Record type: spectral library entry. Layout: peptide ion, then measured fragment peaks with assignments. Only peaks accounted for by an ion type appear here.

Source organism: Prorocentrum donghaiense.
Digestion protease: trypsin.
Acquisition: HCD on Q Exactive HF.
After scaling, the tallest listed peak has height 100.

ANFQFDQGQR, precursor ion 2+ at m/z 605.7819
- {101.071, 10} = imm(Q)
- {120.081, 100} = imm(F)
- {158.092, 6} = a2
- {169.060, 22} = b2-NH3
- {175.119, 37} = y1
- {186.087, 63} = b2
- {333.153, 13} = b3
- {360.198, 10} = y3
- {488.257, 57} = y4
- {603.279, 29} = y5
- {750.350, 58} = y6
- {861.379, 10} = y7-NH3
- {878.409, 31} = y7
- {1025.480, 12} = y8
Confidence: firm, 99%

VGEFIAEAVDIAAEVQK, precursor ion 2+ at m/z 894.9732
- {101.071, 4} = imm(Q)
- {102.055, 18} = imm(E)
- {120.081, 67} = imm(F)
- {129.102, 24} = a2
- {130.086, 10} = y1-NH3
- {143.082, 9} = int AA
- {147.113, 15} = y1
- {157.097, 45} = b2
- {171.113, 4} = int AV
- {173.091, 4} = int AE-CO
- {185.128, 12} = int IA
- {187.071, 21} = int GE
- {201.086, 13} = int AE
- {201.123, 5} = int DI-CO
- {228.134, 11} = int VQ
- {229.117, 5} = int DI
- {233.164, 26} = int FI-CO
- {249.123, 8} = int EF-CO
- {257.160, 14} = y2-H2O
- {258.144, 33} = a3
- {261.159, 24} = int FI
- {272.124, 22} = int AEA
- {275.171, 20} = y2
- {277.117, 39} = int EF
- {286.139, 100} = b3
- {300.155, 14} = int EAV
- {314.171, 5} = int IAE
- {332.197, 10} = int FIA
- {334.139, 69} = int GEF
- {357.177, 9} = int EVQ
- {371.190, 21} = int AEAV
- {374.239, 29} = y3
- {385.207, 5} = int IAEA
- {390.201, 3} = int EFI
- {399.222, 12} = int AVDI
- {428.211, 4} = int AEVQ
- {433.208, 51} = b4
- {447.222, 20} = int GEFI
- {485.268, 3} = y4-H2O
- {503.281, 24} = y4
- {546.293, 12} = b5
- {574.319, 33} = y5
- {589.329, 5} = a6
- {617.332, 5} = b6
- {645.356, 42} = y6
- {746.372, 3} = b7
- {758.440, 24} = y7
- {817.404, 4} = b8
- {873.467, 40} = y8
- {972.535, 32} = y9
- {1031.501, 5} = b10
- {1043.572, 45} = y10
- {1172.615, 39} = y11
- {1243.651, 74} = y12
- {1356.738, 16} = y13
Confidence: firm, 99%

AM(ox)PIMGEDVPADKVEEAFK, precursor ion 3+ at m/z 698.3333
- {102.055, 27} = imm(E)
- {104.053, 18} = imm(M)
- {120.081, 100} = imm(F)
- {129.102, 91} = y1-H2O
- {130.086, 23} = y1-NH3
- {147.113, 43} = y1
- {155.081, 18} = b2-CH4SO
- {183.113, 10} = y3^2
- {219.079, 50} = b2
- {294.181, 16} = y2
- {365.218, 9} = y3
- {567.288, 9} = y10^2
- {623.298, 5} = y5
- {722.372, 5} = y6
- {850.460, 8} = y7
- {1133.583, 63} = y10
Confidence: firm, 98%

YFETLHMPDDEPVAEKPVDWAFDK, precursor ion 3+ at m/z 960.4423
- {102.055, 7} = imm(E)
- {104.053, 6} = imm(M)
- {110.071, 17} = imm(H)
- {120.081, 37} = imm(F)
- {129.102, 100} = y1-H2O
- {130.086, 19} = y1-NH3
- {136.076, 56} = imm(Y)
- {147.113, 35} = y1
- {159.091, 21} = imm(W)
- {262.140, 17} = y2
- {268.163, 10} = int PVA
- {283.143, 34} = a2
- {311.138, 17} = b2
- {312.154, 10} = int PVD
- {328.113, 6} = int PDD
- {397.207, 7} = int EPVA
- {409.208, 15} = y3
- {440.180, 5} = b3
- {457.152, 8} = int PDDE
- {480.246, 10} = y4
- {498.235, 5} = int PVDW
- {523.220, 5} = b4-H2O
- {525.298, 5} = int PVAEK
- {569.271, 9} = int PVDWA
- {666.323, 20} = y5
- {751.379, 6} = y13^2
- {763.377, 9} = a6
- {781.347, 10} = y6
- {791.370, 17} = b6
- {894.414, 6} = a7
- {922.409, 21} = b7
- {977.472, 51} = y8
- {979.458, 9} = y17^2
- {1105.570, 10} = y9
- {1234.604, 7} = y10
- {1249.513, 8} = b10
- {1305.643, 10} = y11
- {1378.556, 17} = b11
- {1574.685, 5} = b13
Confidence: firm, 99%